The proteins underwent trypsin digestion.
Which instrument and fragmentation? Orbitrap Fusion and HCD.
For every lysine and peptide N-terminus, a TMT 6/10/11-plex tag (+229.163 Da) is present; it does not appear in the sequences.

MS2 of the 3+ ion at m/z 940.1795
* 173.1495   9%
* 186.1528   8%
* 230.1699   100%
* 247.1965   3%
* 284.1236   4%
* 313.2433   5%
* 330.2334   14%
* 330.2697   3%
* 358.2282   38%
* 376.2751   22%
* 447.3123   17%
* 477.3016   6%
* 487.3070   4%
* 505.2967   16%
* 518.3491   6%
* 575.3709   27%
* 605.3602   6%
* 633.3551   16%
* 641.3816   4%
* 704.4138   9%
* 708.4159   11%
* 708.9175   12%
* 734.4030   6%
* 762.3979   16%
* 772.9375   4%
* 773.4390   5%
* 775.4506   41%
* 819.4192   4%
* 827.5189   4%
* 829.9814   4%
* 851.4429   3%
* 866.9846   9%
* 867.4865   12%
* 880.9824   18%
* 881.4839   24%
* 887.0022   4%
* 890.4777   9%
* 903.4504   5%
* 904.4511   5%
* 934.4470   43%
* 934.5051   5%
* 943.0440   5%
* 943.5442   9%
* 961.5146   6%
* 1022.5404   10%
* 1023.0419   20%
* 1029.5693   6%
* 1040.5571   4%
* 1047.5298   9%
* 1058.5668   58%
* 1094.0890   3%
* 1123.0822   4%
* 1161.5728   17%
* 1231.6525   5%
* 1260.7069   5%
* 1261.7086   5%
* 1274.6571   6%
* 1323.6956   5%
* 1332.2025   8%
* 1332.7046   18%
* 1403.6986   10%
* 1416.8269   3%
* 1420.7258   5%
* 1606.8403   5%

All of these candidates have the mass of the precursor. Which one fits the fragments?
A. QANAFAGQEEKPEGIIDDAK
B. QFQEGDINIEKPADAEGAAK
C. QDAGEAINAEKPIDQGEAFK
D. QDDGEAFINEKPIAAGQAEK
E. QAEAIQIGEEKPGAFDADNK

Best fit: B
Matched b and y ions per candidate: 4 for A, 24 for B, 2 for C, 4 for D and 2 for E.

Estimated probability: 0.99
Matched peaks:
- intact tag, 230.1699
- int. PAD, 284.1236
- a1, 330.2334
- b1, 358.2282
- y1, 376.2751
- y2, 447.3123
- a2, 477.3016
- int. EK, 487.3070
- b2, 505.2967
- y3, 518.3491
- y4, 575.3709
- a3, 605.3602
- b3, 633.3551
- int. KPAD, 641.3816
- y5, 704.4138
- y10++, 708.4159
- y10++ isotope, 708.9175
- a4, 734.4030
- b4, 762.3979
- y11++, 772.9375
- y11++ isotope, 773.4390
- y6, 775.4506
- b5, 819.4192
- b11++, 880.9824
- b11++ isotope, 881.4839
- y7, 890.4777
- b6, 934.4470
- precursor-NH3+++, 934.5051
- y14++, 943.0440
- y14++ isotope, 943.5442
- y8, 961.5146
- b14++, 1022.5404
- b14++ isotope, 1023.0419
- y9-H2O, 1040.5571
- b7, 1047.5298
- y9, 1058.5668
- b8, 1161.5728
- b9, 1274.6571
- b10, 1403.6986